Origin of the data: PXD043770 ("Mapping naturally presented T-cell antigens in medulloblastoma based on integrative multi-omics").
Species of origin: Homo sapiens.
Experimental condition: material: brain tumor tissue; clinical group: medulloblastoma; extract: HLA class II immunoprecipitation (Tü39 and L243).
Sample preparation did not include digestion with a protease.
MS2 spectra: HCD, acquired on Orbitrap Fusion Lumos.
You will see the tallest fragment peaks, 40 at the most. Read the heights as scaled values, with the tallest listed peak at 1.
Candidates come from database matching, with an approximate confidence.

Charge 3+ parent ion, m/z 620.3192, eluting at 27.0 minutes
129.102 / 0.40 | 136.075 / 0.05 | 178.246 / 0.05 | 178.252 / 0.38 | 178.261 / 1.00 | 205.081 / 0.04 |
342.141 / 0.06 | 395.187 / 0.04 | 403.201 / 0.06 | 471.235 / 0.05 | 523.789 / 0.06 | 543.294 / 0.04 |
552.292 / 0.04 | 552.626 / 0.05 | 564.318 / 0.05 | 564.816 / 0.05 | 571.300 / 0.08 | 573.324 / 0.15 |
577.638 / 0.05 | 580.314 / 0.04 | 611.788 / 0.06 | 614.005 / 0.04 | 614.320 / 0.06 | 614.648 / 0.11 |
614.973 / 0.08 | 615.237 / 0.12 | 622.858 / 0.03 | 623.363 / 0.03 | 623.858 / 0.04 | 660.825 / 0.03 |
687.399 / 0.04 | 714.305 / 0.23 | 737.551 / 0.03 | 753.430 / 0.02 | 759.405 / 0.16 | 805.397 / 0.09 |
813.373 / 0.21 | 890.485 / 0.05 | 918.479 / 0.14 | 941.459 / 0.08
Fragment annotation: 205.08 = y2; 342.14 = y3; 615.24 = y6; 714.31 = y7; 813.37 = y8; 941.46 = y9; 471.24 = y9++; 805.40 = b6; 403.20 = b6++; 918.48 = b7; 523.79 = b8++; 573.32 = b9++; 622.86 = b10++; 759.41 = b13++; 564.32 = b9-H2O++; 564.82 = b9-NH3++; 890.49 = a7; 614.32 = precursor-H2O+++; 136.08 = immonium Y; 623.36 = b10++ 13C
Top candidate: KRDNYQIKVVASDHGE
Match confidence: fairly confident
PTMs: none
Molecular formula: C79H127N25O27
Matched intensity: 40%
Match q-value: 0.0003
Taxon: Homo sapiens
Residues whose order the peaks leave open: K1-Q6, A11-D13, G15-E16